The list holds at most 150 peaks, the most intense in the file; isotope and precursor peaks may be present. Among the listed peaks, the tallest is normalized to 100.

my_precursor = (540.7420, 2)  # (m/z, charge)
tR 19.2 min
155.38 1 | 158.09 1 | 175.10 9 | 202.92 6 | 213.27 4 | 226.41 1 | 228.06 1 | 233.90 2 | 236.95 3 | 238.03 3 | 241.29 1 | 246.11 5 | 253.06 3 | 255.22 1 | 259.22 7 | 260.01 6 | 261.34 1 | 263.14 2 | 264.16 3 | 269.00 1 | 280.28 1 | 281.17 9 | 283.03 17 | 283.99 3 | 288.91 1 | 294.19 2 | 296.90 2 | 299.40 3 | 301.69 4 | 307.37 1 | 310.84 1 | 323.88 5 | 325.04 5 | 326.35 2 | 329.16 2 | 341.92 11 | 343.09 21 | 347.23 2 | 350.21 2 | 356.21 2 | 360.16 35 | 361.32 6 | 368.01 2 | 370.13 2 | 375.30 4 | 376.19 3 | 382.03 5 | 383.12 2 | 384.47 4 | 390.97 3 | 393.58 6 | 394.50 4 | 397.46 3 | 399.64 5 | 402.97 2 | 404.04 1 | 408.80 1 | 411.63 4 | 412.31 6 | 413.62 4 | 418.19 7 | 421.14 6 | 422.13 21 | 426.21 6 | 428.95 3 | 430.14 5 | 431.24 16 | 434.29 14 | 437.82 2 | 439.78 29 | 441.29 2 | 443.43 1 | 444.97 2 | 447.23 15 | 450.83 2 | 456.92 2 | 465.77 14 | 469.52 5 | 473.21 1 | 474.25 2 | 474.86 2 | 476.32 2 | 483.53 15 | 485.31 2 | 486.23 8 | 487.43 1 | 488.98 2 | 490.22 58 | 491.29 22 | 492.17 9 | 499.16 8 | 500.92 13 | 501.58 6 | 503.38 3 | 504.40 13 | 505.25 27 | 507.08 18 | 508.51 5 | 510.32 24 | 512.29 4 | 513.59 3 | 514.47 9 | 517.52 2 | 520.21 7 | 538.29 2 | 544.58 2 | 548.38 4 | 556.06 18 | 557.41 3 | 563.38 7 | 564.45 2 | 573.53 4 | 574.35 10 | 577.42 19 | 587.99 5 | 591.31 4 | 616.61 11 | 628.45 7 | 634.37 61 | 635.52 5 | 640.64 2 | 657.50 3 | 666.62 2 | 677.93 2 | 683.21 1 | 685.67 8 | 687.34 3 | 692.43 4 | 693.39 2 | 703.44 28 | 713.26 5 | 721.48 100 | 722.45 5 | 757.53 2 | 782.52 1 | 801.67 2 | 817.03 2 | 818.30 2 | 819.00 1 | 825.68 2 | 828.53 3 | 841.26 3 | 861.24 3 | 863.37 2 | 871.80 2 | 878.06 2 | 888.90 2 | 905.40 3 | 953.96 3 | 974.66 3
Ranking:
#1 [Gln->pyro-Glu]-QTFSGSWER: very high, 99%
Molecular formula: C48H65N13O16
Theoretical neutral mass: 1079.4672 Da
Precursor mass error: +2.1 ppm
Explained intensity: 40%
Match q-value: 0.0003
From protein: CCM2 like scaffold protein (CCM2L, E1BN45)
Residues: 242-250
Order not fixed by the main ion series: Q1-T2, W7-E8
Matched peaks: 175.10 -> y1, 213.27 -> b2, 343.09 -> b3-NH3, 360.16 -> b3, 447.23 -> b4, 486.23 -> b5-H2O, 490.22 -> y3, 491.29 -> y3 isotope, 504.40 -> b5, 574.35 -> b6-NH3, 577.42 -> y4, 591.31 -> b6, 634.37 -> y5, 635.52 -> y5 isotope, 703.44 -> y6-H2O, 721.48 -> y6, 722.45 -> y6 isotope

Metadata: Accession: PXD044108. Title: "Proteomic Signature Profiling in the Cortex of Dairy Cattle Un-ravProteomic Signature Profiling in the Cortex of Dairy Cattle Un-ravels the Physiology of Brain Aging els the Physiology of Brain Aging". Organism of origin: Bos taurus. Sample details: material: brain cortex; health: healthy; treatment: adult (7-12 years). For digestion, trypsin was used. The peptide ions were fragmented by CID; the mass spectrometer was LTQ Orbitrap. Fragment masses are of low resolution, good to about 0.5 m/z.